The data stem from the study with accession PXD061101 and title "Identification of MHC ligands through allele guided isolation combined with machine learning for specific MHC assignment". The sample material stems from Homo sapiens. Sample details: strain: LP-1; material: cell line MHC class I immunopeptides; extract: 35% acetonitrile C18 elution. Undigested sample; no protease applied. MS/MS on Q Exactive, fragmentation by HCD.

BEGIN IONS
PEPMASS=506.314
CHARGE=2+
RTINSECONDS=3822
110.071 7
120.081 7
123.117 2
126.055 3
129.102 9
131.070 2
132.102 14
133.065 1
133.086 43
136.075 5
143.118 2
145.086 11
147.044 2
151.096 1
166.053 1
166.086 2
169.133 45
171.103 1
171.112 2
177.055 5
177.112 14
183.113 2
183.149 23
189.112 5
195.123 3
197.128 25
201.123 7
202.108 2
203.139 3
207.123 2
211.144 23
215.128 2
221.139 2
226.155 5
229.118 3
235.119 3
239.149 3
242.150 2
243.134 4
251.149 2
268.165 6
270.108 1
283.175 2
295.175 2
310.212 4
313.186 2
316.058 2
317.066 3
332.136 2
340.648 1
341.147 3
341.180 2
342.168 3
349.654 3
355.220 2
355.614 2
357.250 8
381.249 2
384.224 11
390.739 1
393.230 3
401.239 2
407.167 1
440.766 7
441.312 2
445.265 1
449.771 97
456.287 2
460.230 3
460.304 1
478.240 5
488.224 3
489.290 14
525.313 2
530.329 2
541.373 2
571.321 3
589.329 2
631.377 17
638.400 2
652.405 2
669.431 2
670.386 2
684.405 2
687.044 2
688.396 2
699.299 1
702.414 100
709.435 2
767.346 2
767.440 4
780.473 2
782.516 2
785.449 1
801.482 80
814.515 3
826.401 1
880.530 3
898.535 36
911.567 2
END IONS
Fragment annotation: 132.102 (y1), 530.329 (y4), 631.377 (y5), 702.414 (y6), 801.482 (y7), 898.535 (y8), 449.771 (y8++), 211.144 (b2), 310.212 (b3), 381.249 (b4), 638.400 (b6), 880.530 (b8), 440.766 (b8++), 243.134 (y2-H2O), 684.405 (y6-H2O), 183.149 (a2), 143.118 (int(VA-CO)), 169.133 (int(PV-CO)), 171.112 (int(VA)), 197.128 (int(PV)), 268.165 (int(PVA)), 525.313 (int(PVATR))
Peptide call: LPVATRLEL (98%)
Modifications: none
Molecular formula: C46H82N12O13
Theoretical neutral mass: 1010.6124 Da
Explained intensity: 63%
Bonds covered: 7 of 8
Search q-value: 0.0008
Protein: Transmembrane 9 superfamily member 4 (TM9SF4, Q92544)
Position in protein: 138-146
Taxon: Homo sapiens
Observed mass: 1010.613 Da
Residues the ladder does not order: L7-E8
Likely interfering peptide: EVIQALPKL [z=2] - 229.118 (b2), 357.250 (y3), 541.373 (y5), 669.431 (y6), 782.516 (y7)